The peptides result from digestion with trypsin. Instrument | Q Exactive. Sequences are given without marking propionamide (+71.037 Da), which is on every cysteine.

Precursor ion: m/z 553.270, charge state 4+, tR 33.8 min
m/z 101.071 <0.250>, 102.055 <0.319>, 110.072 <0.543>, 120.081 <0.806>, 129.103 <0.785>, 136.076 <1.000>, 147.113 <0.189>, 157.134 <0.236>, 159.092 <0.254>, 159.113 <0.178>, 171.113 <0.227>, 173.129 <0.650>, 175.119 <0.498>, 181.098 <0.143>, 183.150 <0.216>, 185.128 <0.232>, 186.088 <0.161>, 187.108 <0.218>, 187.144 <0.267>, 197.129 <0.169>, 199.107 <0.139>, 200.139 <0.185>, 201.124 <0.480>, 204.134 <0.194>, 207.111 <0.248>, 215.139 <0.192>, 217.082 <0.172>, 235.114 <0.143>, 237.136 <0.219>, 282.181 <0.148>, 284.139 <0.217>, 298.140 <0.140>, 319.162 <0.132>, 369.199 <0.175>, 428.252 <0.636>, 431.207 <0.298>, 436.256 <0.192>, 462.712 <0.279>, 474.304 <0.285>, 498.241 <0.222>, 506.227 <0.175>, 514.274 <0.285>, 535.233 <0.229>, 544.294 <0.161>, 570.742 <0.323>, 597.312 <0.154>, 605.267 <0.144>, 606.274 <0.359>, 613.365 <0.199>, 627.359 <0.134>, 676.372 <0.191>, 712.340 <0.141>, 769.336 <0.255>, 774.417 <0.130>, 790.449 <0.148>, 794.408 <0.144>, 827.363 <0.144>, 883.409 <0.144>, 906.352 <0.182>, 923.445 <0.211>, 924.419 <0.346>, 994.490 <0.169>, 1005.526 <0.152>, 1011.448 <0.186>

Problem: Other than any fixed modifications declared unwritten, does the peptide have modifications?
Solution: No reportable modification.

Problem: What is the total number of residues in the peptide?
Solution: Its length is 19 residues.

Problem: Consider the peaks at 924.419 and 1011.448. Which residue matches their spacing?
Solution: The gap equals 87.029 and corresponds to serine (S), which has a residue mass of 87.032.

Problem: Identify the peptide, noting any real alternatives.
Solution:
- AKPWFIEEPTSPDDVEGHR	secure

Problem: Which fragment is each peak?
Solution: imm. E at 102.055, imm. H at 110.072, imm. F at 120.081, imm. W at 159.092, y1 at 175.119, b2 at 200.139, y3 at 369.199, PWF internal at 431.207, y8(2+) at 462.712, y4 at 498.241, y9(2+) at 506.227, PWFI internal at 544.294, y5 at 597.312, y6 at 712.340, y7 at 827.363, y8 at 924.419, y9 at 1011.448

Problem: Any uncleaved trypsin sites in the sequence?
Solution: The peptide contains none.

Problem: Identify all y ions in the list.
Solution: y1, y3, y4, y5, y6, y7, y8 and y9.